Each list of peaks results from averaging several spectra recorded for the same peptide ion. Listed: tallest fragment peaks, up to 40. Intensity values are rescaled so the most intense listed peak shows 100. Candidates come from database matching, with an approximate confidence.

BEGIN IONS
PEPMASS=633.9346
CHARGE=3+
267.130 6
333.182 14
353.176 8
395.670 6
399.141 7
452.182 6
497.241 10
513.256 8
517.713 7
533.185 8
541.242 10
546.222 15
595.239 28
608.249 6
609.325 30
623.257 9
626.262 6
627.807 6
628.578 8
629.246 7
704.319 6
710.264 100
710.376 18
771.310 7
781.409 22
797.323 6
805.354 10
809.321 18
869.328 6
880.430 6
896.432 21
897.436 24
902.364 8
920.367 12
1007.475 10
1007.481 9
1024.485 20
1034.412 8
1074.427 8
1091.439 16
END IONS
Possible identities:
* HNDLDDVGNDTYHHTF (confidence 99%)
PTMs: none | Explained intensity: 46% | Residues whose order the peaks leave open: H1-D5, T11-Y12, T15-F16
Matched peaks: 710.264: b6 | 595.239: b5 | 809.321: b7 | 1091.439: y9 | 546.222: y9(2+) | 920.367: y7 | 805.354: y6 | 541.242: y4 | 1034.412: y8 | 902.364: y7-H2O | 1074.427: y9-NH3 | 517.713: y8(2+) | 267.130: y2

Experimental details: Species: Zea mays. Fragmentation mode: CID.